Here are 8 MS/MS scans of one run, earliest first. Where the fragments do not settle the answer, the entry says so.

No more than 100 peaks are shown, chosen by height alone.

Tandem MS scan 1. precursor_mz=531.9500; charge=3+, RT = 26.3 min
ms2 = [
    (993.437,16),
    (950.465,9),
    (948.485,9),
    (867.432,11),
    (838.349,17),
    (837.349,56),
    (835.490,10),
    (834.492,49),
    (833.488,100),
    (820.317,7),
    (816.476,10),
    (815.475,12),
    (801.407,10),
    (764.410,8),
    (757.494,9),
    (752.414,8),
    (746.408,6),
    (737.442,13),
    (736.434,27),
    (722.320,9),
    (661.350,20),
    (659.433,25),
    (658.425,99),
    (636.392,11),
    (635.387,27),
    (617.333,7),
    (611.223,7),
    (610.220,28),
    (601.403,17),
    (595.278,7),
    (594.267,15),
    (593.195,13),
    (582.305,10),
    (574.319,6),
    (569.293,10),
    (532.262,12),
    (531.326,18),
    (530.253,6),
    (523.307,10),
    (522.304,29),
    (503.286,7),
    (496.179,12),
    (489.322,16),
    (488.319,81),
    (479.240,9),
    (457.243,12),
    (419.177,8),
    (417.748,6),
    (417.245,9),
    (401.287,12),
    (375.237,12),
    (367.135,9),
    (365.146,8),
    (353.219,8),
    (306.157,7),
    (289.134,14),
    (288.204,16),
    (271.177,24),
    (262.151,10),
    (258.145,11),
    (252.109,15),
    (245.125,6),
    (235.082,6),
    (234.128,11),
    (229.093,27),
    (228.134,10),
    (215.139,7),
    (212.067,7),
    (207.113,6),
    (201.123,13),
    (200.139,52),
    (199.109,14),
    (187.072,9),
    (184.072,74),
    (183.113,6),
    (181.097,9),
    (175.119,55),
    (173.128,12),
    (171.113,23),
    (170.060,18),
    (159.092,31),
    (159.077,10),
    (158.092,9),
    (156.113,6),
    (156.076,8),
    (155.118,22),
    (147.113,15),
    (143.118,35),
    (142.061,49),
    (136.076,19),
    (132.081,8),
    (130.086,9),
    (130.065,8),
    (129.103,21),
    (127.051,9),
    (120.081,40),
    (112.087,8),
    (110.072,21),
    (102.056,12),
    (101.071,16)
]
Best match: [Carbamidomethyl]-GINHDQDVGISILR
Confidence: about even
Could also be: GINH[Carbamidomethyl]DQDVGISILR (less likely)
Localization is not certain.
What each peak is, taking the likeliest candidate:
101.071  immonium Q
110.072  immonium H
112.087  immonium R-NH3
158.092  y1-NH3
175.119  y1
200.139  a2
228.134  b2
258.145  internal GIS
271.177  y2-NH3
288.204  y2
367.135  internal NHD
401.287  y3
419.177  b7++
479.240  b4
488.319  y4
489.322  y4 isotope
496.179  internal HDQD
594.267  b5
601.403  y5
658.425  y6
659.433  y6 isotope
722.320  b6
757.494  y7
820.317  b7-NH3
837.349  b7
838.349  b7 isotope
993.437  b9

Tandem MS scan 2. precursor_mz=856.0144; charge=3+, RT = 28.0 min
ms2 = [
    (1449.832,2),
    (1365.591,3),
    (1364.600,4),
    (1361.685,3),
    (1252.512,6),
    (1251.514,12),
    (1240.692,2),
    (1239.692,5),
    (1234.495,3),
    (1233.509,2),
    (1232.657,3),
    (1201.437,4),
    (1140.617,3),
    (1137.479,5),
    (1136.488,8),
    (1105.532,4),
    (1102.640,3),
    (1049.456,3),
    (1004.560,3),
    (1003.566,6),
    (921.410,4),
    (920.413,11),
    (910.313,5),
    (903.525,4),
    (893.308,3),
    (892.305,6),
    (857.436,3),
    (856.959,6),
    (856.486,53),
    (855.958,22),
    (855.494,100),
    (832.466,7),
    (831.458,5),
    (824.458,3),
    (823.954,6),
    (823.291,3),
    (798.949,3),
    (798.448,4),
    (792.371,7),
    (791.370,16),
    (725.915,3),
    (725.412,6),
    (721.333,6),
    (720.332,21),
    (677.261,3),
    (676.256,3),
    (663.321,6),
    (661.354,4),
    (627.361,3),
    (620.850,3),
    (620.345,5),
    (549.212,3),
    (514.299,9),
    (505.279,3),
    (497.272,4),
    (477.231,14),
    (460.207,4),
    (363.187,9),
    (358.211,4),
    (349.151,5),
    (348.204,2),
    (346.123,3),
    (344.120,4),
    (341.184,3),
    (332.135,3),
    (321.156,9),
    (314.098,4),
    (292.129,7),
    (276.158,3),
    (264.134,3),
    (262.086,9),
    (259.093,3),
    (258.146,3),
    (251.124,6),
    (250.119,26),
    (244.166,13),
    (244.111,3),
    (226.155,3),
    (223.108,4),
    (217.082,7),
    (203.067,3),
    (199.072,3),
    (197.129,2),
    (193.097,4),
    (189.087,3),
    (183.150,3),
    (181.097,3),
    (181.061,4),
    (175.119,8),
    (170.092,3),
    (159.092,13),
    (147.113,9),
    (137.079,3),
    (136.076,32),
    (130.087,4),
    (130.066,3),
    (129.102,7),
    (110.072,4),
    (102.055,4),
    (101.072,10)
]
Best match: WSAGM[Oxidation]GGC[Carbamidomethyl]SYQIDSEEAGWNSEK via the M+1 peak
Confidence: almost certain
Theoretical neutral mass: 2564.0220 Da; Bonds covered: 14 of 22; Order not shown by the fragments: W1-M5, G6-C8, Y10-Q11, G18-W19
What each peak is:
101.072  immonium Q
102.055  immonium E
129.102  y1-H2O
130.066  y2-NH3++
130.087  y1-NH3
136.076  immonium Y
137.079  immonium Y isotope
147.113  y1
159.092  immonium W
189.087  internal SE-CO
199.072  internal SE-H2O
203.067  internal DS
217.082  internal SE
258.146  y2-H2O
259.093  internal EE
262.086  internal GM[Oxidation]G
264.134  internal YQ-CO
276.158  y2
292.129  internal YQ
346.123  internal SEE
363.187  y3
460.207  y4-NH3
477.231  y4
549.212  b5
720.332  y6
721.333  y6 isotope
791.370  y7
792.371  y7 isotope
823.291  b8
892.305  b9-H2O
893.308  b9-H2O isotope
910.313  b9
920.413  y8
921.410  y8 isotope
1049.456  y9
1136.488  y10
1201.437  b11
1233.509  y11-H2O
1234.495  y11-NH3
1251.514  y11
1252.512  y11 isotope
1364.600  y12
1365.591  y12 isotope

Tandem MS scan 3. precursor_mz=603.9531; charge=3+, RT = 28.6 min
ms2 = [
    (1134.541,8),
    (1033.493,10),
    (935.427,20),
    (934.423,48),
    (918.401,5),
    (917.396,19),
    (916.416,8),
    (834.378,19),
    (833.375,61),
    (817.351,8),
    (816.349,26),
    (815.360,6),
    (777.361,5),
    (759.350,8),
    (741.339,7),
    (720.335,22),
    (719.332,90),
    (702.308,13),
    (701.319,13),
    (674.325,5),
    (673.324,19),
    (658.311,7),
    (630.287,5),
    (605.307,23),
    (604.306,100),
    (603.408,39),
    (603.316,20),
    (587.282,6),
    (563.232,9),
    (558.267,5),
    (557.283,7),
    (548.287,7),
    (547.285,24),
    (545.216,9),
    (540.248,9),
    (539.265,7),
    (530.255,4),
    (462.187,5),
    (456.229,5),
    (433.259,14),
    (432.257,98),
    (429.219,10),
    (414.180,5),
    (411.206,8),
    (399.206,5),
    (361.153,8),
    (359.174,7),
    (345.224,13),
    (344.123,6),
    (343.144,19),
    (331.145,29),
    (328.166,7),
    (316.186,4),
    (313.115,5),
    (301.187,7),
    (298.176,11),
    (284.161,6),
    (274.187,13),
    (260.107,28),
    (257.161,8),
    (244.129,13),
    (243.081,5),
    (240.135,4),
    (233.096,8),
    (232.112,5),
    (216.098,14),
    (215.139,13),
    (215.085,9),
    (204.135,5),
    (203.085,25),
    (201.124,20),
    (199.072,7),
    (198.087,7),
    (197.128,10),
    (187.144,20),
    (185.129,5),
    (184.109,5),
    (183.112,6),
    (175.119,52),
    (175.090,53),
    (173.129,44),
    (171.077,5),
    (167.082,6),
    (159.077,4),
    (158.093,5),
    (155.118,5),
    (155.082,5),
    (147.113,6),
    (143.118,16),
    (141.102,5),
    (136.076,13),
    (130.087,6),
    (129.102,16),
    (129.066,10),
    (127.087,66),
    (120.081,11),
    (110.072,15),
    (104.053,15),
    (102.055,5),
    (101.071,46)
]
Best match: AMQMTLTVTNN[Deamidated]GDSAVR
Confidence: highly likely
Theoretical neutral mass: 1808.8397 Da; Bonds covered: 14 of 16; Order not shown by the fragments: A1-M2, N11-G12
What each peak is:
101.071  immonium Q
104.053  immonium M
158.093  y1-NH3
159.077  internal SA
173.129  internal TV-CO
175.090  a2
175.119  y1
183.112  internal TV-H2O
187.144  internal TL-CO
197.128  internal TL-H2O
198.087  internal TN-H2O
201.124  internal TV
203.085  b2
215.085  internal MT-H2O
215.139  internal TL
216.098  internal TN
232.112  internal MQ-CO
233.096  internal MT
257.161  y2-NH3
260.107  internal MQ
274.187  y2
298.176  internal TLT-H2O
316.186  internal TLT
331.145  b3
343.144  internal QMT-H2O
345.224  y3
361.153  internal QMT
432.257  y4
433.259  y4 isotope
462.187  b4
530.255  y5-NH3
545.216  b5-H2O
547.285  y5
548.287  y5 isotope
563.232  b5
587.282  y6-NH3
658.311  b6-H2O
701.319  y7-H2O
702.308  y7-NH3
719.332  y7
720.335  y7 isotope
759.350  b7-H2O
777.361  b7
815.360  y8-H2O
816.349  y8-NH3
817.351  y8-NH3 isotope
833.375  y8
834.378  y8 isotope
916.416  y9-H2O
917.396  y9-NH3
918.401  y9-NH3 isotope
934.423  y9
935.427  y9 isotope
1033.493  y10
1134.541  y11

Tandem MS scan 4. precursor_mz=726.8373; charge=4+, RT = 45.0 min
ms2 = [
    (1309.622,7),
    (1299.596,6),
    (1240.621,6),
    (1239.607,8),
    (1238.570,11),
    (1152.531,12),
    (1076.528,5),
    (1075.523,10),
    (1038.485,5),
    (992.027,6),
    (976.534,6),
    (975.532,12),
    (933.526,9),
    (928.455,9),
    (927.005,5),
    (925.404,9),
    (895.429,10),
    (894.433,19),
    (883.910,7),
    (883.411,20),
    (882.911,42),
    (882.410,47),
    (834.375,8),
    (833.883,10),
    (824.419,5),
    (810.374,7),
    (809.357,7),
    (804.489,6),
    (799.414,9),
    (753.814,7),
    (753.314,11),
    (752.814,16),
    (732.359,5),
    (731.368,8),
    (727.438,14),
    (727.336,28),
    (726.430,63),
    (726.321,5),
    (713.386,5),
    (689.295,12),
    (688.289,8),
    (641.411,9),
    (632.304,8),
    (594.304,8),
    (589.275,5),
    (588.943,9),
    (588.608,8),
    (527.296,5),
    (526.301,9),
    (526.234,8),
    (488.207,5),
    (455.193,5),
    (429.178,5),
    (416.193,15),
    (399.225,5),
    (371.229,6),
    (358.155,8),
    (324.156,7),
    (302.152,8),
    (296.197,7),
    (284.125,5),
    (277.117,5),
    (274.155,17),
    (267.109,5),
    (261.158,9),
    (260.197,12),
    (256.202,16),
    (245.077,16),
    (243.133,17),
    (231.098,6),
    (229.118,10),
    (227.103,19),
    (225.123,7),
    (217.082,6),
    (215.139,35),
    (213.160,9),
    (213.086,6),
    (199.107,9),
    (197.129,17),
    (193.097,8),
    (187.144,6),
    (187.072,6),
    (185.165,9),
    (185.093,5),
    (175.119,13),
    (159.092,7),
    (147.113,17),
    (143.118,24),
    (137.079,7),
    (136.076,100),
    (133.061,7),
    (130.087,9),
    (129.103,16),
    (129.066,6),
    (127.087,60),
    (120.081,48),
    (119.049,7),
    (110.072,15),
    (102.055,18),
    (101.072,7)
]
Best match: AGFETLTEAGYPPEMAYFEC[Carbamidomethyl]LHELK via the M+1 peak
Confidence: almost certain
Theoretical neutral mass: 2902.3194 Da; Bonds covered: 10 of 24; Order not shown by the fragments: A1-G2, F3-Y11, P13-M15, A16-Y17, C20-L21, H22-E23
What each peak is:
101.072  a2
102.055  immonium E
110.072  immonium H
120.081  immonium F
129.066  b2
129.103  y1-H2O
130.087  y1-NH3
136.076  immonium Y
137.079  immonium Y isotope
147.113  y1
260.197  y2
324.156  internal PPE
371.229  y3-H2O
429.178  internal PEMA
455.193  internal PPEM
488.207  b5-H2O
526.234  internal PPEMA
526.301  y4
588.608  y14+++
588.943  y14+++ isotope
589.275  y14+++ 2nd isotope
689.295  internal PPEMAY
799.414  y6
833.883  y13++
882.410  y14++
882.911  y14++ isotope
883.411  y14++ 2nd isotope
883.910  y14++ 3rd isotope
928.455  y7
1075.523  y8
1076.528  y8 isotope
1309.622  y10

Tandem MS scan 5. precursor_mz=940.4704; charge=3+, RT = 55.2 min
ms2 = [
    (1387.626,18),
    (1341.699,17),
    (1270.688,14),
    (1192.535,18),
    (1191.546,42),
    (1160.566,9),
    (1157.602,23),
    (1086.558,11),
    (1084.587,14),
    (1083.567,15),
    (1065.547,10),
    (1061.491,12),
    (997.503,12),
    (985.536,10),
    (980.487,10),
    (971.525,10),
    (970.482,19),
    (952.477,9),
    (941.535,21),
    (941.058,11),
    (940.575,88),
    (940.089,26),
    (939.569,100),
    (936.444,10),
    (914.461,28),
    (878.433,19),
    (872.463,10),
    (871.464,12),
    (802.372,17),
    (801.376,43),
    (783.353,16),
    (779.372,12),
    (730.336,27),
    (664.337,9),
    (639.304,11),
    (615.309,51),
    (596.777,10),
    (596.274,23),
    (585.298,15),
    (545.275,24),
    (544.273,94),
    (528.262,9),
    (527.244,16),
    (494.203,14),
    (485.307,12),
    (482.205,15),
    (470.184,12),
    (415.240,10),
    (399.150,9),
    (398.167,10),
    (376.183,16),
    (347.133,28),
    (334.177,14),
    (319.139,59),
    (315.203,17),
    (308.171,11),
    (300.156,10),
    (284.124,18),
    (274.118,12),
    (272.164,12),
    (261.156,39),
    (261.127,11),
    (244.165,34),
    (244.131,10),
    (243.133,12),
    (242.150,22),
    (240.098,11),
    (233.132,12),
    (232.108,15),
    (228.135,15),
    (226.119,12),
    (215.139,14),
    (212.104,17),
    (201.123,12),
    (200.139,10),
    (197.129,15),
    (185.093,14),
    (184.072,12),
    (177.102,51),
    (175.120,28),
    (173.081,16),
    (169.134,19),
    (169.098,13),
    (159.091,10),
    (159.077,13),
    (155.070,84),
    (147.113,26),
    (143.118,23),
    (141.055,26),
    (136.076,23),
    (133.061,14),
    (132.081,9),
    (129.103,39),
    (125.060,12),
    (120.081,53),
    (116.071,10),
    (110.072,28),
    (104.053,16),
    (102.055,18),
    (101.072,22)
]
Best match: SALQNAASVAGLMITTEVM[Oxidation]IADAPADNK via the M+1 peak
Confidence: almost certain
Theoretical neutral mass: 2817.3888 Da; Bonds covered: 15 of 27; Order not shown by the fragments: S1-A2, Q4-A6, A7-G11, M13-E17, P24-A25
What each peak is:
101.072  immonium Q
102.055  immonium E
104.053  immonium M
129.103  y1-H2O
147.113  y1
159.077  b2
228.135  internal VAG
242.150  internal AGL
244.131  y2-NH3
244.165  a3
261.156  y2
272.164  b3
284.124  internal DAP
300.156  internal IAD
376.183  y3
398.167  internal PADN
415.240  internal GLMI
527.244  y5-NH3
544.273  y5
545.275  y5 isotope
585.298  b6
615.309  y6
639.304  b7-NH3
730.336  y7
783.353  y8-H2O
801.376  y8
802.372  y8 isotope
914.461  y9
952.477  b11-H2O
970.482  b11
980.487  y19-NH3++
1061.491  y10
1083.567  b12
1160.566  y11

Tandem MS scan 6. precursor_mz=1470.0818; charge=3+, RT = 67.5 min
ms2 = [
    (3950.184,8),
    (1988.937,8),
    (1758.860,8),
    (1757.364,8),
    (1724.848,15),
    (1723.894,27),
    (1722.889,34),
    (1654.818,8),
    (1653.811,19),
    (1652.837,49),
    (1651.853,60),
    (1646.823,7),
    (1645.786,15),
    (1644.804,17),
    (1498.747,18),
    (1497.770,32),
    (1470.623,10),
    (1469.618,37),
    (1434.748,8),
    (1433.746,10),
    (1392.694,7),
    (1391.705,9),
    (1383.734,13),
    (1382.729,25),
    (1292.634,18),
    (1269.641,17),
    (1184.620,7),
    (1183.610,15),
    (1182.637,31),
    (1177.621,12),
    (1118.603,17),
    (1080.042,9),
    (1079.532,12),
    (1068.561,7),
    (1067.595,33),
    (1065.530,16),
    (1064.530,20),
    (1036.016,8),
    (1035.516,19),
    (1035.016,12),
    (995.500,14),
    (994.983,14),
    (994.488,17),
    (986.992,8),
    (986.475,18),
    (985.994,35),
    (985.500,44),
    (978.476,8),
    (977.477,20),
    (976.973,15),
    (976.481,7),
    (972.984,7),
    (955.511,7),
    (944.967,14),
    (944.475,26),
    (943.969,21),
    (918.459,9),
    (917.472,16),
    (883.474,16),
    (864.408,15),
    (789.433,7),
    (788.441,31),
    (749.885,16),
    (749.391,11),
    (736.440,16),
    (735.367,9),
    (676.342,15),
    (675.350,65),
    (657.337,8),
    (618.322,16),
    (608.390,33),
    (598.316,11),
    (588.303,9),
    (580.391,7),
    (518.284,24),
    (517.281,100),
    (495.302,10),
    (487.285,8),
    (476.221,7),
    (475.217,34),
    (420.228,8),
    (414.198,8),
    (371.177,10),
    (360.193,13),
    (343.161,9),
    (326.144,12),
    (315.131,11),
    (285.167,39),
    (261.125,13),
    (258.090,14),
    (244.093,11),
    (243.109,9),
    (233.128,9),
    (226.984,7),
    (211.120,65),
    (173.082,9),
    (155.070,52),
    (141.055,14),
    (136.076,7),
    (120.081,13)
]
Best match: ARPLIQM[Oxidation]ALDSLDFN[Deamidated]QTVELADKVAPYVDIFEIGTPC[Carbamidomethyl]IK
Confidence: about even
Could also be: ARPLIQ[Deamidated]M[Oxidation]ALDSLDFNQTVELADKVAPYVDIFEIGTPC[Carbamidomethyl]IK (less likely); ARPLIQM[Oxidation]ALDSLDFNQ[Deamidated]TVELADKVAPYVDIFEIGTPC[Carbamidomethyl]IK (less likely); ARPLIQM[Oxidation]ALDSLDFNQTVELADKVAPYVDIFEIGTPC[Carbamidomethyl]IK via the M+1 peak (less likely)
A deamidated peptide is hard to tell from a heavier isotope of the unmodified one.
What each peak is, taking the likeliest candidate:
120.081  immonium F
136.076  immonium Y
211.120  b2-NH3
360.193  internal PYV
371.177  internal PC[Carbamidomethyl]I
420.228  y3
475.217  internal PYVD
476.221  internal PYVD isotope
517.281  y4
518.284  y4 isotope
588.303  internal PYVDI
598.316  b11-NH3++
618.322  y5
657.337  y6-H2O
675.350  y6
735.367  internal PYVDIF
788.441  y7
917.472  y8
1064.530  y9
1065.530  y9 isotope
1068.561  y19++
1177.621  y10
1292.634  y11
1391.705  y12
1651.853  y14
1722.889  y15
1723.894  y15 isotope

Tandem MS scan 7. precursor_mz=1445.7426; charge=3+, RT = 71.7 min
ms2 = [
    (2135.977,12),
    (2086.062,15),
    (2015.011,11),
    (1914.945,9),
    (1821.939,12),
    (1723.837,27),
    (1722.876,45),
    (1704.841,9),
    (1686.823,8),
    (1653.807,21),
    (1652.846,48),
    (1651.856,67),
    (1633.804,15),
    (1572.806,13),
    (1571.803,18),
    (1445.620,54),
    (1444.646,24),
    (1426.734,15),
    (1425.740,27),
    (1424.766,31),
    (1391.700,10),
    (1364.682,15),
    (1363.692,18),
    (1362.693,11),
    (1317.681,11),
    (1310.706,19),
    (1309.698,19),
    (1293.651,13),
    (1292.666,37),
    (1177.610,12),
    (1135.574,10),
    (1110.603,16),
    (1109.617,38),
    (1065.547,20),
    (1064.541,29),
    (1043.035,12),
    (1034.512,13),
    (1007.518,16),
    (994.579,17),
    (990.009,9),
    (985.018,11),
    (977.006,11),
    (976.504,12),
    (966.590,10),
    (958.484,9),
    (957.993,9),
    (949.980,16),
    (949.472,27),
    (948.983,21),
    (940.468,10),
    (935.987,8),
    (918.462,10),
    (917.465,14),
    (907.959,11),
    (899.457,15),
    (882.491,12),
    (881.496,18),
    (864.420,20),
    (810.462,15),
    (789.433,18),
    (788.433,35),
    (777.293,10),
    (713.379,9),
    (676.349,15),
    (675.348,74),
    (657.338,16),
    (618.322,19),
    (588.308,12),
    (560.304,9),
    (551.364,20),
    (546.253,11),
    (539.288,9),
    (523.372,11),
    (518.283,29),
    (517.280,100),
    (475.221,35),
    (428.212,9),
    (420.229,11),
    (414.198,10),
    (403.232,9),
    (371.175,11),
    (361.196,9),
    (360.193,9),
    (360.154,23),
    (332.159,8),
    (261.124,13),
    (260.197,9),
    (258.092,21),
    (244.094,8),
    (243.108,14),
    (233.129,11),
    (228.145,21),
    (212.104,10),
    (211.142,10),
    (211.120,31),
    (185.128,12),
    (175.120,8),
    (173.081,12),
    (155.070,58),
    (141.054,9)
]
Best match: ARPLIQMALDSLDFN[Deamidated]QTVALADQVAPYVDIFEIGTPC[Carbamidomethyl]IK via the M+1 peak
Confidence: about even
Could also be: ARPLIQMALDSLDFNQTVALADQVAPYVDIFEIGTPC[Carbamidomethyl]IK via the M+2 peak (less likely); ARPLIQMALDSLDFNQTVALADQ[Deamidated]VAPYVDIFEIGTPC[Carbamidomethyl]IK via the M+1 peak (less likely); ARPLIQMALDSLDFNQ[Deamidated]TVALADQVAPYVDIFEIGTPC[Carbamidomethyl]IK via the M+1 peak (less likely)
A deamidated peptide is hard to tell from a heavier isotope of the unmodified one.
What each peak is, taking the likeliest candidate:
185.128  internal AL
211.120  b2-NH3
211.142  internal PL
228.145  b2
233.129  internal PY-CO
244.094  internal N[Deamidated]Q
258.092  internal PC[Carbamidomethyl]
260.197  y2
261.124  internal PY
332.159  internal APY
360.193  internal PYV
371.175  internal PC[Carbamidomethyl]I
414.198  internal ADQV
420.229  y3
428.212  internal LADQ
475.221  internal PYVD
517.280  y4
518.283  y4 isotope
523.372  a5
551.364  b5
618.322  y5
657.338  y6-H2O
675.348  y6
676.349  y6 isotope
788.433  y7
789.433  y7 isotope
810.462  b7
881.496  b8
899.457  y8-H2O
907.959  b16++
917.465  y8
918.462  y8 isotope
949.472  b17-H2O++
949.980  b17-H2O++ isotope
966.590  a9
994.579  b9
1034.512  b19-H2O++
1064.541  y9
1065.547  y9 isotope
1109.617  b10
1135.574  b21++
1177.610  y10
1292.666  y11
1391.700  y12
1424.766  b13
1571.803  b14
1572.806  b14 isotope
1633.804  y14-H2O
1651.856  y14
1652.846  y14 isotope
1686.823  b15
1704.841  y15-H2O
1722.876  y15
1821.939  y16
2015.011  b18
2086.062  b19

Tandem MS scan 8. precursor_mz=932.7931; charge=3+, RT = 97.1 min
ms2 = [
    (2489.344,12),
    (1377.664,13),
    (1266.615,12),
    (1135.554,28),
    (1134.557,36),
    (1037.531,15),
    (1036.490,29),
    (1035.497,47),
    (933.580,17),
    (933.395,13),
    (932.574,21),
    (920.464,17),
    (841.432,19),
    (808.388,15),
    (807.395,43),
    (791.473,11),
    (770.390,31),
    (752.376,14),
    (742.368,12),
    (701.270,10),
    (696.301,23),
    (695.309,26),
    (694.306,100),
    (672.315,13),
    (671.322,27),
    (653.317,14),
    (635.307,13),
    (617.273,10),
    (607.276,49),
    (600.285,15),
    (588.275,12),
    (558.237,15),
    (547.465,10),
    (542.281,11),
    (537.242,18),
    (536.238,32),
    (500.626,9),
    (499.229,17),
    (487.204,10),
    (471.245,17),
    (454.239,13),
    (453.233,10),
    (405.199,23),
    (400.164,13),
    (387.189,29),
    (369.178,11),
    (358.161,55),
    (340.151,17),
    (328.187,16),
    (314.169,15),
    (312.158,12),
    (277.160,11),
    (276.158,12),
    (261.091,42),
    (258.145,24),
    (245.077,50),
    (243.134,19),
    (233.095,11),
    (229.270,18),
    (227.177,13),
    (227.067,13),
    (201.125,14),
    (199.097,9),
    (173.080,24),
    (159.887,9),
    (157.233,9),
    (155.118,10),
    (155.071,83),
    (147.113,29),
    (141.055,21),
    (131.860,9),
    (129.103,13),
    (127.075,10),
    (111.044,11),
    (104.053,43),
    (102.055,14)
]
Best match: EDILEAVANMTVMEIVDLISAMEEK via the M+3 peak
Confidence: highly likely
Theoretical neutral mass: 2792.3534 Da; Bonds covered: 17 of 24; Order not shown by the fragments: E1-D2, N9-I15
What each peak is:
102.055  a1
104.053  immonium M
129.103  y1-H2O
147.113  y1
201.125  internal TV
227.067  b2-H2O
227.177  internal IL
233.095  internal MT
243.134  internal LE
245.077  b2
258.145  y2-H2O
261.091  internal ME
276.158  y2
314.169  internal LEA
328.187  internal IVD
340.151  b3-H2O
358.161  b3
387.189  y3-H2O
405.199  y3
453.233  b4-H2O
471.245  b4
536.238  y4
537.242  y4 isotope
600.285  b5
607.276  y5
653.317  b6-H2O
671.322  b6
694.306  y6
695.309  y6 isotope
752.376  b7-H2O
770.390  b7
807.395  y7
841.432  b8
920.464  y8
1035.497  y9
1134.557  y10
1135.554  y10 isotope
1266.615  y23-NH3++

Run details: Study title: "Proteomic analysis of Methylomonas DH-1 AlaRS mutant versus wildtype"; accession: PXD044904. Material from Methylomonas sp. was analysed. Experimental condition: strain: DH-1; material: cells; medium: nitrate mineral salts medium with 20% methane. Peptides were generated by digestion with trypsin. The instrument was Q Exactive Plus, and the fragmentation method was HCD.